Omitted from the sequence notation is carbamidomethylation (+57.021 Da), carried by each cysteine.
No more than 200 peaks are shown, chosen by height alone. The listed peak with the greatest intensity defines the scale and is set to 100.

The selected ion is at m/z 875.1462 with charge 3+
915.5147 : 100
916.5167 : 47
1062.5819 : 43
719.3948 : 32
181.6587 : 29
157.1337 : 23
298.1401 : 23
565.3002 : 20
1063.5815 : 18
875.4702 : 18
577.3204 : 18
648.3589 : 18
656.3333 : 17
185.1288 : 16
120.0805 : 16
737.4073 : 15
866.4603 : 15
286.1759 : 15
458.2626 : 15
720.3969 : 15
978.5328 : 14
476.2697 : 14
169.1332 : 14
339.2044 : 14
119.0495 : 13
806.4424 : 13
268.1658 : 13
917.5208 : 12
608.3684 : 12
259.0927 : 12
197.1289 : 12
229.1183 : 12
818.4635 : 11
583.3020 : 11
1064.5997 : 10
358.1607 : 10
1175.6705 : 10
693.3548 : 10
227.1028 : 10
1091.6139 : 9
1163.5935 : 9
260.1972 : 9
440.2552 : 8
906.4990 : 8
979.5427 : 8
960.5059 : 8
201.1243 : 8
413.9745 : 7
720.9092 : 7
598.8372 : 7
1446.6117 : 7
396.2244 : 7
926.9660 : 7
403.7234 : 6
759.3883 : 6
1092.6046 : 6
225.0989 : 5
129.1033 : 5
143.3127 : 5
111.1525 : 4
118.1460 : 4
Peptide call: ALTPEAPGIAGIVEELFPVAATTDLK
Conf.: near certain, 99%
Alternative assignments: nothing close
Monoisotopic mass: 2622.4156 Da
Precursor mass error: +0.4 ppm
Bond coverage: 14 of 25
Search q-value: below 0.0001
Protein: Uncharacterized protein (Rv1874, O07755)
Residues: 156-181
Observed mass: 2622.417 Da
Order not shown by the fragments: A1-L2, P4-A6, P7-G11, V13-E15, T23-D24, L25-K26
Peaks accounted for: 120.0805 -> immonium F | 129.1033 -> y1-H2O | 157.1337 -> a2 | 169.1332 -> int(PV-CO) | 185.1288 -> b2 | 197.1289 -> int(PV) | 201.1243 -> int(VE-CO) | 227.1028 -> int(PE) | 229.1183 -> int(VE) | 259.0927 -> int(EE) | 260.1972 -> y2 | 268.1658 -> b3-H2O | 286.1759 -> b3 | 298.1401 -> int(PEA) | 339.2044 -> int(APGI) | 358.1607 -> int(VEE) | 396.2244 -> int(PGIAG) | 458.2626 -> y9^2 | 476.2697 -> y4 | 565.3002 -> b6-H2O | 577.3204 -> y5 | 583.3020 -> b6 | 648.3589 -> y6 | 719.3948 -> y7 | 720.3969 -> y7 iso1 | 818.4635 -> y8 | 915.5147 -> y9 | 916.5167 -> y9 iso1 | 917.5208 -> y9 iso2 | 960.5059 -> b11-H2O | 978.5328 -> b11 | 979.5427 -> b11 iso1 | 1062.5819 -> y10 | 1063.5815 -> y10 iso1 | 1091.6139 -> b12 | 1175.6705 -> y11

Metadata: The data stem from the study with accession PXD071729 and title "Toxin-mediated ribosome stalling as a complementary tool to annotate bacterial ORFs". Species sampled: Mycobacterium tuberculosis H37Rv. Digestion: trypsin. Instrument | Orbitrap Eclipse.